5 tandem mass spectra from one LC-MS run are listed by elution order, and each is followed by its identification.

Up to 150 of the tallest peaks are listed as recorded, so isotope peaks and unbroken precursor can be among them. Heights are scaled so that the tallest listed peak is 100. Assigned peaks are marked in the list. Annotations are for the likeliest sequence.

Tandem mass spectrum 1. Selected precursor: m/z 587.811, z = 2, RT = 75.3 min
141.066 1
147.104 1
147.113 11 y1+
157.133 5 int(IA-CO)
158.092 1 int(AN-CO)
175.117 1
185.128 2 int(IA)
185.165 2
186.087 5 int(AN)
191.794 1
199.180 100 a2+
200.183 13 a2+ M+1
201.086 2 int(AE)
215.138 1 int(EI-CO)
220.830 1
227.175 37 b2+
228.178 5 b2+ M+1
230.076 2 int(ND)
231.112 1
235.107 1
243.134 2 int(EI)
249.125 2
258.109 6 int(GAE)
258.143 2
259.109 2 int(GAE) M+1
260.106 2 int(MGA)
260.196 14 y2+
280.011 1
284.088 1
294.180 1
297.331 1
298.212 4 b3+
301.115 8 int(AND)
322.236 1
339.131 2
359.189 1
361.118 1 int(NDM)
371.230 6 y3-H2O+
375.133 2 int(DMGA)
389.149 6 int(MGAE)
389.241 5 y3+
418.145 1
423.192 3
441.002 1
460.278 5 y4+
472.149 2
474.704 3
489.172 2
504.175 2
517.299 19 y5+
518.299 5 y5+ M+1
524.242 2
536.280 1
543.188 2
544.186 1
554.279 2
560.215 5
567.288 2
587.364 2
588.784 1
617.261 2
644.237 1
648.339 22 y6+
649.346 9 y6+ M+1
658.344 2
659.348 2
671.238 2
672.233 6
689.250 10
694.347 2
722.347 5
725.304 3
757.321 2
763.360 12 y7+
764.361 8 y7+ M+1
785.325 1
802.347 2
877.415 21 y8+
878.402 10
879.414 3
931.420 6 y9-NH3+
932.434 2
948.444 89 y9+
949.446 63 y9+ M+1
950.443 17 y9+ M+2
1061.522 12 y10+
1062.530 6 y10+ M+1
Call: IIANDMGAEIK (99%)

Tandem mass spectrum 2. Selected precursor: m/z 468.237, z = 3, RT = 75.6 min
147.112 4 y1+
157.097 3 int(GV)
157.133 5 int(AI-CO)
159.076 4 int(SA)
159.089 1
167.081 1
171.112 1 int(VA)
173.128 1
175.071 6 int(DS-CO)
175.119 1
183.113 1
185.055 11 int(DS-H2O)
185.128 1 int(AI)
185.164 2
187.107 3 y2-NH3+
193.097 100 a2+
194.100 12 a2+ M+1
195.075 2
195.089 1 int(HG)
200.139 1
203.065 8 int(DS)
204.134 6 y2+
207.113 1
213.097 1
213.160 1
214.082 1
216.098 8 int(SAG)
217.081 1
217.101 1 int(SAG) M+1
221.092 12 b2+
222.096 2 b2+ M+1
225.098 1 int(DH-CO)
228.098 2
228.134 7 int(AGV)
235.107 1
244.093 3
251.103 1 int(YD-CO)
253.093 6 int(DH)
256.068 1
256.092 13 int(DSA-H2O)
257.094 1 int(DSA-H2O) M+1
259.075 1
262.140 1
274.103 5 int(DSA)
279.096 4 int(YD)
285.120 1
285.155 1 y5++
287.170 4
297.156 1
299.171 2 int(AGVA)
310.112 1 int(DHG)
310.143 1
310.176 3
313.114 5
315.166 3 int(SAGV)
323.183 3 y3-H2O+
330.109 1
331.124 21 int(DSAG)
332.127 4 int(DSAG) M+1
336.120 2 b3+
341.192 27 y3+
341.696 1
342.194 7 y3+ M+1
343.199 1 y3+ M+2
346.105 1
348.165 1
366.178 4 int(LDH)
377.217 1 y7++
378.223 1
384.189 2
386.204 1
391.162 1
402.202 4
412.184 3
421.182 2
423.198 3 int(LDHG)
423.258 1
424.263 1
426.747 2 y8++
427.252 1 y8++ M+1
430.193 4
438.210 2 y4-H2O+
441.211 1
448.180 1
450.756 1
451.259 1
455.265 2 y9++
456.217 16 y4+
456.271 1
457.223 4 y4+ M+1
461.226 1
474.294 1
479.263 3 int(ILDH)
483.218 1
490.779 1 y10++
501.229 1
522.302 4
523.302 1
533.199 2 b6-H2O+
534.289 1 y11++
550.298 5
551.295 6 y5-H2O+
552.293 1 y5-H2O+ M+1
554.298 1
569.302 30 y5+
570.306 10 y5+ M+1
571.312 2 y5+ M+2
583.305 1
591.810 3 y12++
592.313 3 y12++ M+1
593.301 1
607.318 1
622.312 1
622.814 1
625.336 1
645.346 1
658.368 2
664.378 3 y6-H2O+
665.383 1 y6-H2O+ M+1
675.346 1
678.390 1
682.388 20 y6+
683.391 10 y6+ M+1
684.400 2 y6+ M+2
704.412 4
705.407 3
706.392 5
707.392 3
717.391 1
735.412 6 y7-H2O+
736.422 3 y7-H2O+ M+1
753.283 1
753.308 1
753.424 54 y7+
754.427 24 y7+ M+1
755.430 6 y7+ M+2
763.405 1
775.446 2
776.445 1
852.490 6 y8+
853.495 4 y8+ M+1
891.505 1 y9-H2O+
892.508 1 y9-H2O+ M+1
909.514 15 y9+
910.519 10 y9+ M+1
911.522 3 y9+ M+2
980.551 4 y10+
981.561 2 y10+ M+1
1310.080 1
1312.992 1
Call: GYDSAGVAILDHGK (99%)

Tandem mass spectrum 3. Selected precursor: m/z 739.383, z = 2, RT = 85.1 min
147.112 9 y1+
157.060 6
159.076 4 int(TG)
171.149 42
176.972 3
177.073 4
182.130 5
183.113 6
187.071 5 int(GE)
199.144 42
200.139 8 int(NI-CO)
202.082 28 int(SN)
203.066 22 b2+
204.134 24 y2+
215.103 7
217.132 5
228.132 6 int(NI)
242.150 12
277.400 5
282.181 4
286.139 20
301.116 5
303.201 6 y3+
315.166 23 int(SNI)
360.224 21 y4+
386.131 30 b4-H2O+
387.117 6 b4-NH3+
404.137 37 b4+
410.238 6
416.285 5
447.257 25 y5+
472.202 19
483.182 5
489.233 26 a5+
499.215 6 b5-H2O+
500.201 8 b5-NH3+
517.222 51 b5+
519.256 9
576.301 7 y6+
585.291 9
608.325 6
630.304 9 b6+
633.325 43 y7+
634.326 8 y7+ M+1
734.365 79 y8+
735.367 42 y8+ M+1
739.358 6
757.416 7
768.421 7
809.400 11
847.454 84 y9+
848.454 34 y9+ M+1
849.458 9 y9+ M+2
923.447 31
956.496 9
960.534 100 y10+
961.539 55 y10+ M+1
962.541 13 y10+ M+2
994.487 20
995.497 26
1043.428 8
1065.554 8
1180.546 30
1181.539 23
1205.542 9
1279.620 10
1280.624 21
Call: SDSNILITGESGVGK selected as M+1 (90%)

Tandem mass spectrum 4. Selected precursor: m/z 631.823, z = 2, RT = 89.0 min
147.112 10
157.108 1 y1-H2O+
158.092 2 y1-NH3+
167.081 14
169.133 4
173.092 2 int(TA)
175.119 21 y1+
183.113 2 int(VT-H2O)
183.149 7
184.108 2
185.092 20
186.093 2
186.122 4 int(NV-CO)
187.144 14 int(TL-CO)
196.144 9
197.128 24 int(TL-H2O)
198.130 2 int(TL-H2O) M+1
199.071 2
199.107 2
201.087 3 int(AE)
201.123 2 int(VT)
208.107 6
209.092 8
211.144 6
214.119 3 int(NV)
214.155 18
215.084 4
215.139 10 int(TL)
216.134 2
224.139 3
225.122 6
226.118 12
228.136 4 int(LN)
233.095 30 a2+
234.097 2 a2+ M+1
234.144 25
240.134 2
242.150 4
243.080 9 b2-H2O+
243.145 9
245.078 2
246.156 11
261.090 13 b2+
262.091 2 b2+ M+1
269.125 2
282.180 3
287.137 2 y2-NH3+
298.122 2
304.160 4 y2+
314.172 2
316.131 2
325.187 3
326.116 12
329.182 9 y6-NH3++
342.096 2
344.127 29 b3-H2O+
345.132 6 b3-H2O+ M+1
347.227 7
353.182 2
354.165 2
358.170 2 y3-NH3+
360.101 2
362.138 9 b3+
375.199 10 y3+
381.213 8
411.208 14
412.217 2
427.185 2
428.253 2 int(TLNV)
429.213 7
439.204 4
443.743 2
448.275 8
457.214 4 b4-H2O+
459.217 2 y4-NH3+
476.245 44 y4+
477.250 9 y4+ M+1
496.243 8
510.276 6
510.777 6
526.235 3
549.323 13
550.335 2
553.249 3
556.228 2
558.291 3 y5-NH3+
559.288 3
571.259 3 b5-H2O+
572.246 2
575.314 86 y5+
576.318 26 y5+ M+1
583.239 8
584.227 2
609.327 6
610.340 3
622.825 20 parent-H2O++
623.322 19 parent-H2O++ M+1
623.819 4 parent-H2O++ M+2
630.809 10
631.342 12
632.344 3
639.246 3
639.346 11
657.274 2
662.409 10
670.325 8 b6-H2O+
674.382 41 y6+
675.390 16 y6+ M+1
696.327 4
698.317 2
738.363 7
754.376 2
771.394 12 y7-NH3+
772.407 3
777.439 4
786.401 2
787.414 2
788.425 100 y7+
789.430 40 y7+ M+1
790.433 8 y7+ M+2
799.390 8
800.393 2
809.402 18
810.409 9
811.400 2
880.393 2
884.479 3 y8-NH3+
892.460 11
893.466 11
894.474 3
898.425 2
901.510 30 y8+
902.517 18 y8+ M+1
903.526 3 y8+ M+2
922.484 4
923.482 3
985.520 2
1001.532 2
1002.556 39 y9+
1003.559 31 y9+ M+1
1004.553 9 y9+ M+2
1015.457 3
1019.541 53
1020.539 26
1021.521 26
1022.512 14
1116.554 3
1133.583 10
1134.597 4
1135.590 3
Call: EMTLNVVTAER (99%)

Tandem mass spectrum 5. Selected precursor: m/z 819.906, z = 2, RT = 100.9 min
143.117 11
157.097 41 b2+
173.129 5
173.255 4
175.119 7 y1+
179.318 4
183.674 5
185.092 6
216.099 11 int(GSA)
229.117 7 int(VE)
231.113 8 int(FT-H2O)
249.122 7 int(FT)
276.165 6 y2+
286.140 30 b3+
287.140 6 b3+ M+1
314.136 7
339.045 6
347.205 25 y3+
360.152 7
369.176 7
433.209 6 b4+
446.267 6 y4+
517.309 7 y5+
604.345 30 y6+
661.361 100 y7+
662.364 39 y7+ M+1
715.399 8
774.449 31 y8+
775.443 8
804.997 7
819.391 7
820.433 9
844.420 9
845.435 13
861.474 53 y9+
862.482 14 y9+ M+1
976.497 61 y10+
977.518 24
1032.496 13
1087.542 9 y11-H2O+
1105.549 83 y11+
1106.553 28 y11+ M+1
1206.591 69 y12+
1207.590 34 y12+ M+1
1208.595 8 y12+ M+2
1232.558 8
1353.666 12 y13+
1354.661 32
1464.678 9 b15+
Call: GVEFTEDSIGSAVATR (99%)

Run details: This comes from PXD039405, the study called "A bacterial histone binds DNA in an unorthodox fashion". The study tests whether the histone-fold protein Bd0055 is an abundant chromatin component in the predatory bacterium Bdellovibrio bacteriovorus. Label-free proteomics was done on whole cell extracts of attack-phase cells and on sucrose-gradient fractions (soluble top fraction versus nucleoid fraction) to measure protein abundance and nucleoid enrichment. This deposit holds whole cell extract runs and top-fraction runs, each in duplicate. Experimental condition: organism: Bdellovibrio bacteriovorus; material: cells; extract: whole cell extract; method: Q Exactive, HCD, 120 min gradient. The peptides come from proteins digested with trypsin. Fragmented by HCD.